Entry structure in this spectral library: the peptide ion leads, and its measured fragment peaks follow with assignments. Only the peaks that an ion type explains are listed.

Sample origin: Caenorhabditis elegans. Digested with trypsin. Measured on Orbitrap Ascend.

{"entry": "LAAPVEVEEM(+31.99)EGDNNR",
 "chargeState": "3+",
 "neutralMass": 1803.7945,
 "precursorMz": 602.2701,
 "MZ": [102.05,157.13,175.12,185.13,326.17,403.20,425.24,518.23,575.25,581.33,680.40,704.30,867.33,996.37,1125.41],
 "rel": [27.3,14.2,31.3,32.1,35.1,33.7,13.7,19.2,100.0,30.5,21.1,54.2,47.2,36.3,22.6],
 "ion": ["immonium E","a2+","y1+","b2+","internal-PVE","y3+","internal-PVEV","y4+","y5+","b6+","b7+","y6+","y7+","y8+","y9+"]}
Match probability: 90%